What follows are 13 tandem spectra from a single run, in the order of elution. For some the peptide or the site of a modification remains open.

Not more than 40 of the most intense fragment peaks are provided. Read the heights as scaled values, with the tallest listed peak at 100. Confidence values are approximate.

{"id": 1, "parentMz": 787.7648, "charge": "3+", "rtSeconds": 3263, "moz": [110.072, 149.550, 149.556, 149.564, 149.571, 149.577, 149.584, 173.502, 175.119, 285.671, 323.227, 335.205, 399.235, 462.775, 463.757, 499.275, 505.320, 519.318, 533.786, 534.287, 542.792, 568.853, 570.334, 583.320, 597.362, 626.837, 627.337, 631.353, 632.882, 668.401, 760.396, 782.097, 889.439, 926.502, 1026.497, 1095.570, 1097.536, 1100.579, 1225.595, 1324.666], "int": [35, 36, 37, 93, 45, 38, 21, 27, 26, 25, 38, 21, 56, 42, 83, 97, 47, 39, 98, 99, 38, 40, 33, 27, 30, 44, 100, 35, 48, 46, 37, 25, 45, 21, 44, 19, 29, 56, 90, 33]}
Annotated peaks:
* 175.119 = y1
* 1026.497 = y9
* 1097.536 = y10
* 1324.666 = y12
* 462.775 = b8²⁺
* 519.318 = b9²⁺
* 632.882 = b11²⁺
* 668.401 = b12²⁺
* 782.097 = precursor-NH3³⁺
* 110.072 = H immonium
Best match: HLLFRSLGLNLALADPPENDR (70%)

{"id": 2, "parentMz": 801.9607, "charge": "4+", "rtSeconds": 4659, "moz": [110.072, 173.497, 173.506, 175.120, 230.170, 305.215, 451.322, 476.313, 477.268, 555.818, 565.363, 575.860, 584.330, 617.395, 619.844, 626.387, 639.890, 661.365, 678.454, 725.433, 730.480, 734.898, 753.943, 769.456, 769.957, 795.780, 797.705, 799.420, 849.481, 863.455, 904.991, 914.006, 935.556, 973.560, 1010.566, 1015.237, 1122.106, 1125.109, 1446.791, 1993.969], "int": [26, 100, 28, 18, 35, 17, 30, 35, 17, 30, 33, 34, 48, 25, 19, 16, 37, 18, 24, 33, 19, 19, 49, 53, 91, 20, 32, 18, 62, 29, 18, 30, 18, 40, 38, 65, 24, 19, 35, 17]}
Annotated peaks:
* 175.120 = y1
* 725.433 = y7
* 849.481 = y13²⁺
* 914.006 = y14²⁺
* 476.313 = b3²⁺
* 575.860 = b5²⁺
* 639.890 = b6²⁺
* 753.943 = b8²⁺
* 1010.566 = b20³⁺
* 904.991 = y14-H2O²⁺
* 617.395 = int(K[TMTpro]PS)
* 305.215 = tag ion
Best match: [TMTpro]-VK[TMTpro]DAQQVEPEGQEK[TMTpro]PSPAVVR via the M+1 peak (90%)

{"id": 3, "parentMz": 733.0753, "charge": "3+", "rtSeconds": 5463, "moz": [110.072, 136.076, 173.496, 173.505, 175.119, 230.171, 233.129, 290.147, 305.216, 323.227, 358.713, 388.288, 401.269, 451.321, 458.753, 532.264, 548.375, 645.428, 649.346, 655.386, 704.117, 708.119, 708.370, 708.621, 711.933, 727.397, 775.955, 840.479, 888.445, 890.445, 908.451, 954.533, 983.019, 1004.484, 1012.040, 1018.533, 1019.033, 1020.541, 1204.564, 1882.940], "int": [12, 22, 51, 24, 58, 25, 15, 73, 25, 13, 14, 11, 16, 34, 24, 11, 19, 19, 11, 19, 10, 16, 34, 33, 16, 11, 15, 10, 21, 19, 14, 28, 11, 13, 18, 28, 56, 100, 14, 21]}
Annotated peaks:
* 175.119 = y1
* 290.147 = y2
* 888.445 = y7
* 649.346 = b3
* 655.386 = b6²⁺
* 711.933 = b7²⁺
* 775.955 = b8²⁺
* 840.479 = b9²⁺
* 954.533 = b11²⁺
* 1012.040 = b12²⁺
* 727.397 = precursor-NH3³⁺
* 305.216 = tag ion
Best match: [TMTpro]-TNEK[TMTpro]VELQELN[Deamidated]DR (90%)

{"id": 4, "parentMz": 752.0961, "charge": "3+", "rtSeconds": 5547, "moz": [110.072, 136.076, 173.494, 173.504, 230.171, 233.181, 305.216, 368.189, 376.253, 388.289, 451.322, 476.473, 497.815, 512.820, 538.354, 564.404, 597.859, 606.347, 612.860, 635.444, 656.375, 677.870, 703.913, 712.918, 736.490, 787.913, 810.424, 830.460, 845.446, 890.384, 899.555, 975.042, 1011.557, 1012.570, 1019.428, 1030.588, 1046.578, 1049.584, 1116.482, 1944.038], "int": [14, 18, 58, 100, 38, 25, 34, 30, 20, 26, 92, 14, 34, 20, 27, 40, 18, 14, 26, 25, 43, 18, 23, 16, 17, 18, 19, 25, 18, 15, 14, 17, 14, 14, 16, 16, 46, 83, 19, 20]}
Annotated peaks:
* 451.322 = y1
* 538.354 = y2
* 830.460 = y4
* 512.820 = b4²⁺
* 612.860 = b6²⁺
* 656.375 = b7²⁺
* 712.918 = b8²⁺
* 1012.570 = y6-H2O
* 703.913 = b8-H2O²⁺
* 136.076 = Y immonium
* 305.216 = tag ion
Best match: [TMTpro]-SK[TMTpro]AEAESLYQ[Deamidated]SK[TMTpro] (95%)

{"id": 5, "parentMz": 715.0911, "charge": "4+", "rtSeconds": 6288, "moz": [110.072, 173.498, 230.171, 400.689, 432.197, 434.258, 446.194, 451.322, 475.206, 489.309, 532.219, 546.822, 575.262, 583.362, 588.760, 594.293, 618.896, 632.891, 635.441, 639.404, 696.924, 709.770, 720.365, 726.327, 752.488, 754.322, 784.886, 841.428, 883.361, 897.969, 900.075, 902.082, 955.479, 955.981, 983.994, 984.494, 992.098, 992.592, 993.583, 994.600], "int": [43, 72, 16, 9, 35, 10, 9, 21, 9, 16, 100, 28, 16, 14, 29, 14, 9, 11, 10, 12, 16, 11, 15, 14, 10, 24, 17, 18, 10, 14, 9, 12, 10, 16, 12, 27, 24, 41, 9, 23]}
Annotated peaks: -
Best match: no peptide assigned

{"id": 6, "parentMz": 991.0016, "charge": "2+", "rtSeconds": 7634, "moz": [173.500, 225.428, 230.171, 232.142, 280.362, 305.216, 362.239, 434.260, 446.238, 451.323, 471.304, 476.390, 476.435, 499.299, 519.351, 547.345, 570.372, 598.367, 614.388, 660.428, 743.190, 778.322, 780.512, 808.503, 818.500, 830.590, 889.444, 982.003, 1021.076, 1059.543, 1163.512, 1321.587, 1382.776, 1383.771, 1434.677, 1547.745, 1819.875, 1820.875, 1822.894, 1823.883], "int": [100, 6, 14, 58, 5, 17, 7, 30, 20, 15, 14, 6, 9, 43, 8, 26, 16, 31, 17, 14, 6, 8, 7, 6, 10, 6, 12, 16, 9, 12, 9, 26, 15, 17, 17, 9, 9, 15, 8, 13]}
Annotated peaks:
* 232.142 = y2
* 446.238 = y4
* 778.322 = y7
* 1163.512 = y11
* 1321.587 = y13
* 1434.677 = y14
* 1547.745 = y15
* 434.260 = b1
* 547.345 = b2
* 660.428 = b3
* 818.500 = b5
* 519.351 = a2
* 982.003 = precursor-H2O²⁺
* 305.216 = tag ion
Best match: [TMTpro]-EILGTAQSVGC[Carbamidomethyl]N[Deamidated]VDGR (90%)

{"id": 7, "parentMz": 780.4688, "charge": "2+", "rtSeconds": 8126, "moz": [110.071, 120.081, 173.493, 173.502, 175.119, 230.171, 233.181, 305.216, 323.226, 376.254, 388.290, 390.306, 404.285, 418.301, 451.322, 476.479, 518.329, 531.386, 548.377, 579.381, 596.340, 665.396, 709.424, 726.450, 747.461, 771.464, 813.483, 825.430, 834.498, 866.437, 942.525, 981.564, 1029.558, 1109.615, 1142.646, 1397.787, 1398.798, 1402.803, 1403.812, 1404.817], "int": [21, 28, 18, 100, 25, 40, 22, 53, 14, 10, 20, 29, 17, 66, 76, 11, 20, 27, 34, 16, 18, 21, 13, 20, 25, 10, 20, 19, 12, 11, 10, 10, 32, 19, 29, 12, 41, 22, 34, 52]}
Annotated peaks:
* 451.322 = y1
* 579.381 = y2
* 726.450 = y3
* 813.483 = y4
* 942.525 = y5
* 1029.558 = y6
* 1142.646 = y7
* 418.301 = b1
* 531.386 = b2
* 747.461 = b4
* 834.498 = b5
* 981.564 = b6
* 1109.615 = b7
* 709.424 = y3-NH3
* 390.306 = a1
* 771.464 = precursor-H2O²⁺
* 120.081 = F immonium
* 305.216 = tag ion
Best match: [TMTpro]-IISESFQK[TMTpro] (99%)

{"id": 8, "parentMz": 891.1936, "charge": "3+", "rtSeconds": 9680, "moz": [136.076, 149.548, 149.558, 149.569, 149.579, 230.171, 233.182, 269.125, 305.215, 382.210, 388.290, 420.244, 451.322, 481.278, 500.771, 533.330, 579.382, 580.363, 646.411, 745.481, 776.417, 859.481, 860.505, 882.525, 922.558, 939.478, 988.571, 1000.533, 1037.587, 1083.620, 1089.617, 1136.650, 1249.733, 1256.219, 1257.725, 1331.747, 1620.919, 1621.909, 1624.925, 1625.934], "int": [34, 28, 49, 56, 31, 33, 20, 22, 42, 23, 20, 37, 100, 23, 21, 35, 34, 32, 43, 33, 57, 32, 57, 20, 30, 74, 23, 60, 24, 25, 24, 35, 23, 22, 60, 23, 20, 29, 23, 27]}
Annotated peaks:
* 451.322 = y1
* 579.382 = y2
* 1037.587 = b13-H2O²⁺
* 305.215 = tag ion
Best match: [TMTpro]-LNEQASEEILK[TMTpro]VEQK[TMTpro] via the M+1 peak (25%) or [TMTpro]-LN[Deamidated]EQASEEILK[TMTpro]VEQK[TMTpro] (10%) or [TMTpro]-RGNK[TMTpro]LQYWLHTSQK[TMTpro] (10%)

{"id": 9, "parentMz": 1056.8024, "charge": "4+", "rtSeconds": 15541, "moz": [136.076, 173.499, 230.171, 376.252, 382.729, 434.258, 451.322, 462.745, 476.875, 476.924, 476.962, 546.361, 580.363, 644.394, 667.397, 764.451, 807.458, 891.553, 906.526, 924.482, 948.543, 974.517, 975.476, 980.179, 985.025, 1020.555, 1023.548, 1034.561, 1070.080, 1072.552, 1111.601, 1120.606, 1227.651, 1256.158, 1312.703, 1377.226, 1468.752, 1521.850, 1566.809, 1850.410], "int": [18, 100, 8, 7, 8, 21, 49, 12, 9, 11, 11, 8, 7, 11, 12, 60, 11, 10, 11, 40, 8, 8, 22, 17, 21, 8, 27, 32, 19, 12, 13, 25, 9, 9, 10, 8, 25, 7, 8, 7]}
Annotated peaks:
* 451.322 = y1
* 580.363 = y2
* 667.397 = y3
* 764.451 = y4
* 382.729 = y4²⁺
* 924.482 = y5
* 462.745 = y5²⁺
* 1023.548 = y6
* 434.258 = b1
* 644.394 = b3
* 807.458 = b4
* 906.526 = b5
* 985.025 = b12²⁺
* 1034.561 = b13²⁺
* 1070.080 = b14²⁺
* 1120.606 = b15²⁺
* 1227.651 = b17²⁺
* 1256.158 = b18²⁺
* 1312.703 = b19²⁺
* 1377.226 = b20²⁺
* 1111.601 = b15-H2O²⁺
* 136.076 = Y immonium
Best match: [TMTpro]-EPLYVGVDDDK[TMTpro]EVATVDGLEQGYVVC[Carbamidomethyl]PSEK[TMTpro] via the M+1 peak (95%)

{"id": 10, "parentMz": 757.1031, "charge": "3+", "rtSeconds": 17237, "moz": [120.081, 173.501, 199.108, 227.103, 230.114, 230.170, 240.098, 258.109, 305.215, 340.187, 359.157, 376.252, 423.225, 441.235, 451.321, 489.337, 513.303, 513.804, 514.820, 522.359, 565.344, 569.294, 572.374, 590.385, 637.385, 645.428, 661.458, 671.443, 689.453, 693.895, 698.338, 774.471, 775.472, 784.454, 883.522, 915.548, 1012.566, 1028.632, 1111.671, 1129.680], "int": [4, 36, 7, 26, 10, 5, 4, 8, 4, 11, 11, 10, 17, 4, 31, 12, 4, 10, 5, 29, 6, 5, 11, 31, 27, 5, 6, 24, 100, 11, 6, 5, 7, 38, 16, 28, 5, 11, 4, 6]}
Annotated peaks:
* 451.321 = y1
* 522.359 = y2
* 637.385 = y3
* 784.454 = y4
* 883.522 = y5
* 1012.566 = y6
* 376.252 = b1
* 489.337 = b2
* 590.385 = b3
* 689.453 = b4
* 915.548 = b6
* 1028.632 = b7
* 1129.680 = b8
* 572.374 = b3-H2O
* 671.443 = b4-H2O
* 1111.671 = b8-H2O
* 661.458 = a4
* 199.108 = int(PE-CO)
* 227.103 = int(PE)
* 230.114 = int(TQ)
* 258.109 = int(QQ[Deamidated])
* 340.187 = int(PEL)
* 359.157 = int(TQQ[Deamidated])
* 441.235 = int(PELT)
* 569.294 = int(PELTQ)
* 698.338 = int(PELTQQ[Deamidated])
* 120.081 = F immonium
* 305.215 = tag ion
Best match: [TMTpro]-ALTVPELTQQ[Deamidated]VFDAK[TMTpro] (95%) or [TMTpro]-ALTVPELTQ[Deamidated]QVFDAK[TMTpro] (5%)
The doubt is over which residue is modified.

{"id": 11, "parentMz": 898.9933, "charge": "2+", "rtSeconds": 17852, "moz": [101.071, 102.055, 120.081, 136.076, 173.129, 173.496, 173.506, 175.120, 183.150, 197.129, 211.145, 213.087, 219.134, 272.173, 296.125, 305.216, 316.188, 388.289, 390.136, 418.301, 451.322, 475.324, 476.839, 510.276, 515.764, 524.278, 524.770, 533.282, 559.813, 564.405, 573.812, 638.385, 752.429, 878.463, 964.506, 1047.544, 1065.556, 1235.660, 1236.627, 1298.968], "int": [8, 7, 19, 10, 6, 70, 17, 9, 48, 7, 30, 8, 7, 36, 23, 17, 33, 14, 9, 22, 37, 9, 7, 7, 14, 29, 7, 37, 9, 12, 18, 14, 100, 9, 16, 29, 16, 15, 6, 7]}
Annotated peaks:
* 219.134 = y2
* 316.188 = y3
* 418.301 = b1
* 475.324 = b2
* 638.385 = b3
* 752.429 = b4
* 964.506 = b6
* 1065.556 = b7
* 1235.660 = b9
* 1047.544 = b7-H2O
* 120.081 = F immonium
* 136.076 = Y immonium
* 305.216 = tag ion
Best match: [TMTpro]-IGYNPDTVAFVPIS (99%)

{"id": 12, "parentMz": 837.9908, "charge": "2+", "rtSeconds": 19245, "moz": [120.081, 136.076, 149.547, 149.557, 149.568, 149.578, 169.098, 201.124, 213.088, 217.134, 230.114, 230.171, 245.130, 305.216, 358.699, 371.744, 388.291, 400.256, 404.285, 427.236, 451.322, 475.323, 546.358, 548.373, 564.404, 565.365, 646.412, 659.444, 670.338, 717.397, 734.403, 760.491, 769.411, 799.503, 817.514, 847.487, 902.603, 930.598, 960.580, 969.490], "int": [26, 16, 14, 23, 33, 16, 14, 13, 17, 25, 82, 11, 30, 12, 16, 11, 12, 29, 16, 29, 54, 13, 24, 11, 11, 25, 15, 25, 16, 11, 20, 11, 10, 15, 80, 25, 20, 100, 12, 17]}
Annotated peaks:
* 230.114 = y2
* 404.285 = b1
* 475.323 = b2
* 546.358 = b3
* 659.444 = b4
* 760.491 = b5
* 817.514 = b6
* 930.598 = b7
* 213.088 = y2-NH3
* 799.503 = b6-H2O
* 902.603 = a7
* 169.098 = int(AP)
* 201.124 = int(VT)
* 217.134 = int(PF-CO)
* 245.130 = int(PF)
* 120.081 = F immonium
* 305.216 = tag ion
Best match: [TMTpro]-VAALTGLPFVTAPN (99%)

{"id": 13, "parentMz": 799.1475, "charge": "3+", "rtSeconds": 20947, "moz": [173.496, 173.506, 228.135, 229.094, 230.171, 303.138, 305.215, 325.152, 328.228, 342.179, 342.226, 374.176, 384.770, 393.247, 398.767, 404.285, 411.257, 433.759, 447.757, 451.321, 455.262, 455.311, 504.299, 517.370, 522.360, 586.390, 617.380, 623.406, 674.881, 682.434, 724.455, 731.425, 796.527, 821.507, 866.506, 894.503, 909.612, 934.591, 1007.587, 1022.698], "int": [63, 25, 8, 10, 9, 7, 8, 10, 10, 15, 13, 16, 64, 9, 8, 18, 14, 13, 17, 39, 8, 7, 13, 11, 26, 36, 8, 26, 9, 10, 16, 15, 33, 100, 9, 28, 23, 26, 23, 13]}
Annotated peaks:
* 451.321 = y1
* 522.360 = y2
* 623.406 = y3
* 724.455 = y4
* 821.507 = y5
* 411.257 = y5²⁺
* 934.591 = y6
* 404.285 = b1
* 517.370 = b2
* 894.503 = b5
* 1007.587 = b6
* 586.390 = b3-H3PO4
* 796.527 = b5-H3PO4
* 909.612 = b6-H3PO4
* 1022.698 = b7-H3PO4
* 866.506 = a5
* 228.135 = int(LN)
* 229.094 = int(NN)
* 342.179 = int(LNN)
* 455.262 = int(LLNN)
* 305.215 = tag ion
Best match: [TMTpro]-VLS[Phospho]PILLNNILPTTAK[TMTpro] (99%)

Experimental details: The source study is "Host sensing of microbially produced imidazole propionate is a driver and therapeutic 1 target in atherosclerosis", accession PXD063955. Sample source (organism): Mus musculus. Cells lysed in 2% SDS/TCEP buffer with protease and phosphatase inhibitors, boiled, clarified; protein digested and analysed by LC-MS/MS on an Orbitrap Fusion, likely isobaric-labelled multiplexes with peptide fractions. Digestion: trypsin. Acquisition details: instrument Orbitrap Fusion, fragmentation HCD.